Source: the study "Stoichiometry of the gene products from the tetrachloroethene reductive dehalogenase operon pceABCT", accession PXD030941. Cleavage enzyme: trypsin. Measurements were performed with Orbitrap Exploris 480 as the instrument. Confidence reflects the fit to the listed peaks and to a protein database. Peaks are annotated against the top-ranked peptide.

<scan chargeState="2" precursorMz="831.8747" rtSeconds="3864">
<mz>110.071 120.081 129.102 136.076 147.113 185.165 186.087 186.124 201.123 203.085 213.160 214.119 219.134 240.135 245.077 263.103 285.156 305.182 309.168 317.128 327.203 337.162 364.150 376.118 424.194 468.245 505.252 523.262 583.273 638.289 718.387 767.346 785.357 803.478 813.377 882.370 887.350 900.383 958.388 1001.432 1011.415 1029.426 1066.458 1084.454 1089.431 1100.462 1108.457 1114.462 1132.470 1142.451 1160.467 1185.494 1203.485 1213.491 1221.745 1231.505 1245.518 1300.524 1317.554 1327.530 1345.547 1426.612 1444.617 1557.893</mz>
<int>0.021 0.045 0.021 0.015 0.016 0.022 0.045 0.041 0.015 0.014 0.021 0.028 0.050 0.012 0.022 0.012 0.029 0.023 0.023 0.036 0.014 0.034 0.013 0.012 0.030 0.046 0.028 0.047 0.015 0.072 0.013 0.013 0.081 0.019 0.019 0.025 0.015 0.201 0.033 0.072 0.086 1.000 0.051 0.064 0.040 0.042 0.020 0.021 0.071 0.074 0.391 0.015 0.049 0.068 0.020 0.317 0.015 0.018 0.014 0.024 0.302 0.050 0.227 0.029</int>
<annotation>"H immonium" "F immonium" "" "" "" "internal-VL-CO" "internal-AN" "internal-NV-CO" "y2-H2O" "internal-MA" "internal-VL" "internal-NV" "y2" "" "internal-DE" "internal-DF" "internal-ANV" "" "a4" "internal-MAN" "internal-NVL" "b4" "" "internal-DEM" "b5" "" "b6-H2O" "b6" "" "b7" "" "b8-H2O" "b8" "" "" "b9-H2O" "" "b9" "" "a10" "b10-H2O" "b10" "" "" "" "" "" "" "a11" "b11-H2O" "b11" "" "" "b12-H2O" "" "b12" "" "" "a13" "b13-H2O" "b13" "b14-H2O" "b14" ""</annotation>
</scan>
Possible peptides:
1. AAGHSVDFDEMANVLS (99%)
Molecular formula: C70H107N19O26S
Monoisotopic mass: 1661.7355 Da
Mass error: -0.4 ppm
Explained intensity: 85%
Bond coverage: 11 of 15
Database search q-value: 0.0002
Observed mass: 1661.735 Da
Termini: one end was not made by the enzyme